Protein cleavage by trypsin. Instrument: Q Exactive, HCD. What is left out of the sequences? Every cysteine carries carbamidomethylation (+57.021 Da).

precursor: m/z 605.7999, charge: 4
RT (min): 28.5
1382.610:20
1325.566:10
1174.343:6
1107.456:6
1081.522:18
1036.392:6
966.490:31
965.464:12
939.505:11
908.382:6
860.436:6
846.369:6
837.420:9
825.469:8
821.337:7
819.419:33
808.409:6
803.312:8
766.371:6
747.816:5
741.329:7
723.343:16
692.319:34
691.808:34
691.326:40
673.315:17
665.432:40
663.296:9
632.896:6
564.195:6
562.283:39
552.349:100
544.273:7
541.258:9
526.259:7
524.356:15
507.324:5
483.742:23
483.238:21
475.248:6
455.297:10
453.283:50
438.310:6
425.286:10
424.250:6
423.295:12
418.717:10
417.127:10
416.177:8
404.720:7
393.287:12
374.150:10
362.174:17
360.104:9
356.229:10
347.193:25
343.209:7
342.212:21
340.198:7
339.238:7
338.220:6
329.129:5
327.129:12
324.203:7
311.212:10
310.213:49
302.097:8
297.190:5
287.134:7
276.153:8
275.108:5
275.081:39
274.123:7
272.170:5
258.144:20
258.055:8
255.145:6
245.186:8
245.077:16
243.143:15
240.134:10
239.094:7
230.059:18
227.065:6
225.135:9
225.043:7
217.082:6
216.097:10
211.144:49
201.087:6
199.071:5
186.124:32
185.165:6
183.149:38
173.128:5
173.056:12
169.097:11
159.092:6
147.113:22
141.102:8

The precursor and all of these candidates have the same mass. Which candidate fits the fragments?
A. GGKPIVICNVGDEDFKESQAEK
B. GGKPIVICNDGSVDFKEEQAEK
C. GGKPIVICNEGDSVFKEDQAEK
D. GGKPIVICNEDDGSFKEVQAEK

The peptide is GGKPIVICNVGDEDFKESQAEK (A).

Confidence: near certain
Assigned peaks: 147.113 y1; 173.056 int GD; 183.149 int PI-CO; 186.124 int GK; 199.071 int ES-H2O; 201.087 int AE; 211.144 int PI; 216.097 int SQ; 217.082 int ES; 225.135 b3-H2O; 227.065 int DE-H2O; 243.143 b3; 245.077 int DE; 258.144 y2-H2O; 274.123 int IC; 275.081 int CN; 276.153 y2; 287.134 int SQA; 302.097 int GDE; 310.213 int PIV; 339.238 int KPI; 340.198 b4; 347.193 y3; 360.104 int DED; 374.150 int CNV; 404.720 b8-NH3²⁺; 416.177 int ESQA; 417.127 int GDED; 423.295 int PIVI; 425.286 a5; 438.310 int KPIV; 453.283 b5; 475.248 y4; 483.742 y8²⁺; 524.356 a6; 541.258 y9²⁺; 544.273 y5-H2O; 552.349 b6; 562.283 y5; 663.296 y11²⁺; 665.432 b7; 673.315 y6-H2O; 691.326 y6; 691.808 y12²⁺; 741.329 y13²⁺; 819.419 y7; 825.469 b8; 939.505 b9; 966.490 y8; 1081.522 y9; 1325.566 y11; 1382.610 y12